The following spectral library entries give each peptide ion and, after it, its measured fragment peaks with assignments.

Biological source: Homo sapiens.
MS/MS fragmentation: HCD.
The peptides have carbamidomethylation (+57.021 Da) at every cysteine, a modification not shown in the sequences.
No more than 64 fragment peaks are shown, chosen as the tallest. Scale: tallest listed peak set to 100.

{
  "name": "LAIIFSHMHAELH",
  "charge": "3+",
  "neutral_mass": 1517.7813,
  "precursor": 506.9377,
  "mz_values": [156.078,554.756,157.134,185.130,611.299,110.072,199.182,269.162,953.436,481.222,437.705,1066.518,606.306,737.343,667.840,1108.505,298.214,961.438,469.244,703.362,874.403,227.177,840.358,806.369,1179.608,372.170,120.082,451.234,398.205,233.165,545.750,1137.559,719.335,136.077,251.152,253.192,269.108,693.281,261.161,225.099,298.178,612.294,698.283,824.384,1180.594,582.275,711.305,841.348,616.293,338.146,477.231,925.437,503.210,729.373,937.472,533.762,227.140,380.196,1250.635,469.186,354.158,602.292,493.199,431.169],
  "intensity_values": [100,69,65,62,51,42,36,29,29,28,25,24,24,24,20,18,17,16,16,15,14,13,11,10,10,10,9,8,8,8,8,7,7,7,7,6,6,6,6,6,6,6,6,6,5,5,5,5,5,5,5,5,5,5,4,4,4,4,4,4,4,3,3,2],
  "ann": ["y1+","y9++","a2+","b2+","y10++","Imm-H","internal-II-CO","y2+","","y8++","y7++","","y5+","y6+","y11++","y9+","b3+","y8+","y4+","y12++","y7+","internal-II","","","","internal-FSH","Imm-F","y4-H2O+","y3+","internal-IF-CO","y9-H2O++","","y6-H2O+","","y2-H2O+","","internal-HM","","internal-IF","internal-SH","","","","","","","","","","internal-HAE","","","internal-FSHM","","","","","y3-H2O+","b11+","internal-MHAE","internal-FSH-H2O","y10-H2O++","internal-SHMH",""]
}
Probability: 99%